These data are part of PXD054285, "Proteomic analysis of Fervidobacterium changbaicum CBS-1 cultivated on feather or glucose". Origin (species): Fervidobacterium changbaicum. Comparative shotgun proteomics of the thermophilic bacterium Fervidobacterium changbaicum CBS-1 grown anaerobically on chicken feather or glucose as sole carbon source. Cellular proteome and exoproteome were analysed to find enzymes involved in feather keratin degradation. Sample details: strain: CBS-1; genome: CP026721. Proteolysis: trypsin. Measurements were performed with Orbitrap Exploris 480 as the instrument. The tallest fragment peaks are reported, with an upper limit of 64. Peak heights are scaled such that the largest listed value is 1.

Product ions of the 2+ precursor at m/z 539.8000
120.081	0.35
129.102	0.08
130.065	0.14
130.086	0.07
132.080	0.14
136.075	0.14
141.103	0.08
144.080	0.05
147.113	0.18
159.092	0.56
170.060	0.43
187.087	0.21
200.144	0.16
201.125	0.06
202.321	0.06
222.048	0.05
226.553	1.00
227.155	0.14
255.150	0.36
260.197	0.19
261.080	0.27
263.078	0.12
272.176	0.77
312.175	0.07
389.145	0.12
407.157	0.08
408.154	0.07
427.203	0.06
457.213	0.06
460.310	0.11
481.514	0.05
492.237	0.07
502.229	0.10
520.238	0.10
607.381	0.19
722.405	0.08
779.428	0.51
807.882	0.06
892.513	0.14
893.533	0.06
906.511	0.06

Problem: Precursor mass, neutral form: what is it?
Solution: Computed: 1077.585 Da. Method: (m/z − 1.00728) × 2.

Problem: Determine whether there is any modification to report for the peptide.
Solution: Negative.

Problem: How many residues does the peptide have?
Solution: Residues: 9.

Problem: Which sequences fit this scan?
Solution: {"WIGDFSLLK": "99%"}

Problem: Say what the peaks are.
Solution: 120.081 -> Imm-F, 129.102 -> y1-H2O, 130.086 -> y1-NH3, 147.113 -> y1, 159.092 -> Imm-W, 201.125 -> int(SL), 260.197 -> y2, 272.176 -> a2, 407.157 -> int(GDFS), 460.310 -> y4, 607.381 -> y5, 722.405 -> y6, 779.428 -> y7, 892.513 -> y8

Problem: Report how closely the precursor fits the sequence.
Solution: Calculated m/z: 539.8002; error: -0.4 ppm.